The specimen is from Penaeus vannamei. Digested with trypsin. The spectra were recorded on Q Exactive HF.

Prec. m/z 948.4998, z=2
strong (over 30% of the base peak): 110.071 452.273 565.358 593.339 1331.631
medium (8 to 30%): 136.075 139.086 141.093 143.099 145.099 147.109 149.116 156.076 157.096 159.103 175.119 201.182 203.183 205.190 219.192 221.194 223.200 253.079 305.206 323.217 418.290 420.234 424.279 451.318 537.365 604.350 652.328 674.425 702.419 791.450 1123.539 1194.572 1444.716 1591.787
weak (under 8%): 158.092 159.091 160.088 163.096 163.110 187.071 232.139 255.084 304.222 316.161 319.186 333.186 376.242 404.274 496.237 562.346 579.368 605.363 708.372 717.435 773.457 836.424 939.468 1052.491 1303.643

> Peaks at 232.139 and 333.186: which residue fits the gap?
The gap equals 101.047 and corresponds to threonine (T), which has a residue mass of 101.048.

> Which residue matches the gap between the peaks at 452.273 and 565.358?
The gap is 113.085, which matches leucine or isoleucine (L/I), residue mass 113.084.

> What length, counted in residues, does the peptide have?
14 residues.

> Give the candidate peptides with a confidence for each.
(+304.21)-FIHAANTEDFLTGR
Confidence in the match: 99%

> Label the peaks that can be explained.
175.119 [y1], 232.139 [y2], 333.186 [y3], 593.339 [y5], 708.372 [y6], 1052.491 [y9], 1123.539 [y10], 1194.572 [y11], 1331.631 [y12], 1444.716 [y13], 452.273 [b1], 565.358 [b2], 702.419 [b3], 773.457 [b4], 1303.643 [b9], 652.328 [b9++], 158.092 [y1-NH3], 316.161 [y3-NH3], 424.279 [a1], 537.365 [a2], 674.425 [a3], 110.071 [Imm-H]

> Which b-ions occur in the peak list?
b1, b2, b3, b4 and b9.

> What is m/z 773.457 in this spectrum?
It is b4 at m/z 773.457: the first 4 residues (FIHA), charge 1+.